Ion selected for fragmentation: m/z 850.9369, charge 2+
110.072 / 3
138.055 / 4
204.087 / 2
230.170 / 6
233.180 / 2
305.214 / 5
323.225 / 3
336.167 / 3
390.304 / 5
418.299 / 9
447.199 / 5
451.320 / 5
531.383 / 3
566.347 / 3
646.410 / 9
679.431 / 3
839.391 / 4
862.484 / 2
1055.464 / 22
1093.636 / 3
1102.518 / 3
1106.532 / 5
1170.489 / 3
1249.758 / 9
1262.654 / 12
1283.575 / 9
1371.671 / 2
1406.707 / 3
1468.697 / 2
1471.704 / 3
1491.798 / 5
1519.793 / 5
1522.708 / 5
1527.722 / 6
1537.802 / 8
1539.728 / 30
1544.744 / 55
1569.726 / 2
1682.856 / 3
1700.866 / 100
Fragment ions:
prec: 1700.87
y9: 1055.46
b8: 1262.65
b1: 418.30
b3: 646.41
y11: 1283.58
cleaved tag: 305.21
a11: 1491.80
b11: 1519.79
a1: 390.30
y7: 839.39
y10: 1170.49
b10: 1406.71
b2: 531.38
b5: 862.48
Peptide candidates:
* [TMTpro]-ILDSEREDSGLY (confident, 99%)
Calculated mass: 1699.8589 Da | Precursor mass error: +0.2 ppm | Backbone bonds with an ion: 7 of 11 | Protein match: Titin (TTN, A0A9F5I8Y1) | Residues: 5314-5325 | Taxon: Python bivittatus | Termini: one end was not made by the enzyme | Residues the ladder does not order: S4-E5, R6-D8, S9-G10

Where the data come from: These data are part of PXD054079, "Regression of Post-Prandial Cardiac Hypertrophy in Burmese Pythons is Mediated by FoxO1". Origin (species): Python bivittatus. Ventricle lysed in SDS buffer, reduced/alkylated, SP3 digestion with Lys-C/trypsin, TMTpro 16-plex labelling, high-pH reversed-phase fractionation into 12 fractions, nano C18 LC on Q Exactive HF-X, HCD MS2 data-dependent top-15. Digestion: trypsin. MS used: Q Exactive HF-X. Note that fragments of known charge are reported as if singly charged.